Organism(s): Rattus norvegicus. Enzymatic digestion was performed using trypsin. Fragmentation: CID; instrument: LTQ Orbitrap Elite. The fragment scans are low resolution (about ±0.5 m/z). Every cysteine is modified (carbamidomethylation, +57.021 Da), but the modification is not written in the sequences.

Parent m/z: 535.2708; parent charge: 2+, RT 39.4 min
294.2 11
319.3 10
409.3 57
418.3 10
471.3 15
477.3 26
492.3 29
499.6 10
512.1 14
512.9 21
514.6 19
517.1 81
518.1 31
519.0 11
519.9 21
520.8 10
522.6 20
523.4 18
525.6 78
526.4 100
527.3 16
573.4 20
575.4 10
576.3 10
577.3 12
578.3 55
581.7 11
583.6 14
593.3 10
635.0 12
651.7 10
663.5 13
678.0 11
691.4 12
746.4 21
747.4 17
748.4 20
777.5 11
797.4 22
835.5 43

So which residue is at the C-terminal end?
Lysine (K).

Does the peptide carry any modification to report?
No.

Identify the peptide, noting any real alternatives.
FSSGITGCLK
Confidence: 99%

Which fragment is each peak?
294.2 [a3], 418.3 [y8(2+)], 477.3 [y4], 492.3 [b5], 526.4 [parent-18(2+)], 575.4 [b6-18], 578.3 [y5], 593.3 [b6], 691.4 [y6], 748.4 [y7], 835.5 [y8]

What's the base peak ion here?
m/z 526.4 is labelled parent-18(2+), which refers to the whole peptide after loss of water.

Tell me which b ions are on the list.
b5 and b6.